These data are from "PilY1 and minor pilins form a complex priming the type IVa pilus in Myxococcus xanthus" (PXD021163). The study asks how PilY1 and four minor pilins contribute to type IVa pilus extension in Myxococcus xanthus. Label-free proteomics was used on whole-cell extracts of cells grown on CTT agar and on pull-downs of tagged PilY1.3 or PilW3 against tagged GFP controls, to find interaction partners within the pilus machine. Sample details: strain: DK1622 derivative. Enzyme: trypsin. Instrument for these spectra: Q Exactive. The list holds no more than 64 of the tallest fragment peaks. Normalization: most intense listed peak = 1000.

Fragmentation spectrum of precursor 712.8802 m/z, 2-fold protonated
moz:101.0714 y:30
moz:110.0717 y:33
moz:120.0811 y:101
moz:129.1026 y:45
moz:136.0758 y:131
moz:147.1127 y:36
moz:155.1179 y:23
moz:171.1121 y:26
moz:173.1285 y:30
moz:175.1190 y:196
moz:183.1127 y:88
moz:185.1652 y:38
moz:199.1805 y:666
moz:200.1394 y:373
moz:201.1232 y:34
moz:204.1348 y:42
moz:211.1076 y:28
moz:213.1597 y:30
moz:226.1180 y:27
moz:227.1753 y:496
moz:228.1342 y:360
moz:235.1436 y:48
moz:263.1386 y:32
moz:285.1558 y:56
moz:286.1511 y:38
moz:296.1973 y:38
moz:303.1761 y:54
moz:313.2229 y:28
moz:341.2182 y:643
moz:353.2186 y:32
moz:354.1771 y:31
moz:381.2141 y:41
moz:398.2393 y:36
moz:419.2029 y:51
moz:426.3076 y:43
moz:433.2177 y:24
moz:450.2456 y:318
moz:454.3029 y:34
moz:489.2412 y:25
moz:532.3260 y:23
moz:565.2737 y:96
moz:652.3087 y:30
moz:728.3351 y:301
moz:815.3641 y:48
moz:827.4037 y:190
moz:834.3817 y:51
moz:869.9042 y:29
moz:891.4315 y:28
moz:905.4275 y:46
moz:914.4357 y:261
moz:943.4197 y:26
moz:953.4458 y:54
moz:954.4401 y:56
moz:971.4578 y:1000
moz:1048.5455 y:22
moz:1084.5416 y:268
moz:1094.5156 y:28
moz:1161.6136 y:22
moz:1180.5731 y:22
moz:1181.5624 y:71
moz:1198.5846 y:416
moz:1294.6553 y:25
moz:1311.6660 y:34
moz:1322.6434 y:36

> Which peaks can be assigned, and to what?
immonium Q (101.0714), immonium F (120.0811), immonium Y (136.0758), internal-LG (171.1121), y1 (175.1190), a2 (199.1805), internal-LN-CO (200.1394), b2 (227.1753), internal-LN (228.1342), internal-VY-CO (235.1436), internal-VY (263.1386), internal-NLG (285.1558), y2-NH3 (286.1511), y2 (303.1761), a3 (313.2229), b3 (341.2182), internal-LNLG (398.2393), a4 (426.3076), y3-NH3 (433.2177), y3 (450.2456), b4 (454.3029), y4 (565.2737), y5 (728.3351), y6 (827.4037), y7 (914.4357), y8-H2O (953.4458), y8-NH3 (954.4401), y8 (971.4578), y9 (1084.5416), y10-H2O (1180.5731), y10-NH3 (1181.5624), y10 (1198.5846), y11 (1311.6660)

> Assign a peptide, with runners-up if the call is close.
{"ILNLGSVYDFQR": "99%"}

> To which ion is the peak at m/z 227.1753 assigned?
That's b2 at m/z 227.1753, in other words the first 2 residues (IL), charge 1+.